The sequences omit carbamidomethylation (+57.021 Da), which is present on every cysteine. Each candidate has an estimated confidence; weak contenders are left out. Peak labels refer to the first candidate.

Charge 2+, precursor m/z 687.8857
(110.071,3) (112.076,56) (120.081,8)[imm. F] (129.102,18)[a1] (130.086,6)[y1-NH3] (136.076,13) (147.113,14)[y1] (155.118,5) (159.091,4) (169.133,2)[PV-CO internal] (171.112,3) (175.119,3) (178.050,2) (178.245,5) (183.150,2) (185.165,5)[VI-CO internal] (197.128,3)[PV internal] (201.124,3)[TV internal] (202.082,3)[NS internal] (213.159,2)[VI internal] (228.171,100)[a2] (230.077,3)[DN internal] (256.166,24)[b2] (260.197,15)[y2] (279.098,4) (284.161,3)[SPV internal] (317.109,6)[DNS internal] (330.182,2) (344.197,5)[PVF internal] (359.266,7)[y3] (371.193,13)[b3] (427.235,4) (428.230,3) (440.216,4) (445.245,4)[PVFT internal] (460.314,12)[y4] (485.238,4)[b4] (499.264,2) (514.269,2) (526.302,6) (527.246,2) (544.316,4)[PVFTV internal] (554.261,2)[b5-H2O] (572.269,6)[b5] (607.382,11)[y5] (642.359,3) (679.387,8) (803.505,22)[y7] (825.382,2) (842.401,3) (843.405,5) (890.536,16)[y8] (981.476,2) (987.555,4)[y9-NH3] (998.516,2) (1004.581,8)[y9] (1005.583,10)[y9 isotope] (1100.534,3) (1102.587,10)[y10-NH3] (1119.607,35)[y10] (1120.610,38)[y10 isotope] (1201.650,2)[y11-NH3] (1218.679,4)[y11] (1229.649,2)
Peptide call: K[+27.9949]VDNSPVFTVIK - good, 90%
Modifications: formylation on K1
Monoisotopic mass: 1373.7555 Da
Mass error: +1.0 ppm
Share of listed intensity explained: 73%
Precursor neutral mass: 1373.757 Da

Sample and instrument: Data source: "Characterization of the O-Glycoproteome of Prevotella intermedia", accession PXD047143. The sample analysed here came from Prevotella intermedia ATCC 25611 = DSM 20706. Sample details: strain: ATCC 25611. Proteins were cut into peptides with trypsin. Spectra from Orbitrap Fusion Lumos.